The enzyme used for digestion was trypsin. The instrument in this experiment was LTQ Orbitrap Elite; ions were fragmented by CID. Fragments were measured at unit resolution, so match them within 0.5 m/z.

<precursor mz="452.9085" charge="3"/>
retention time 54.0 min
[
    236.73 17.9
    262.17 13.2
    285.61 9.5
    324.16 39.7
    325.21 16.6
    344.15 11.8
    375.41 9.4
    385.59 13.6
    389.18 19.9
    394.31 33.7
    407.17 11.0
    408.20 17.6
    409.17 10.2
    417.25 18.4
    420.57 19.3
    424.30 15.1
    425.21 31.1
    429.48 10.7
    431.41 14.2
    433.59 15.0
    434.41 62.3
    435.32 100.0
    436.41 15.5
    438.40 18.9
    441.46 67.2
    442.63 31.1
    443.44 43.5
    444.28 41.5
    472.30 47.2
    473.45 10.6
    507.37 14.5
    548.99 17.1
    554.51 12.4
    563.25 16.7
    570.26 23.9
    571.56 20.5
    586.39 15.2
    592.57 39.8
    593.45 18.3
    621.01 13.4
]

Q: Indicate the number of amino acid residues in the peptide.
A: The peptide has 12 residues.

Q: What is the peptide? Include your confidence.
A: VDEILSNNPLSR
Probability: 0.99

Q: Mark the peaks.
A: b8-18^2 at 434.41, y4 at 472.30, b8^2 at 443.44, y7^2 at 394.31, b5 at 570.26, y5 at 586.39, y9^2 at 507.37, y2 at 262.17, b3 at 344.15, y4+i at 473.45, y3 at 375.41

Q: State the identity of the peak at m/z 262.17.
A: You are looking at y2 at m/z 262.17, which corresponds to the last 2 residues (SR), charge 1+.

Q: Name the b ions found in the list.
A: b3, b5 and b8.

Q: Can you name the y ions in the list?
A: y2, y3, y4, y5, y7 and y9.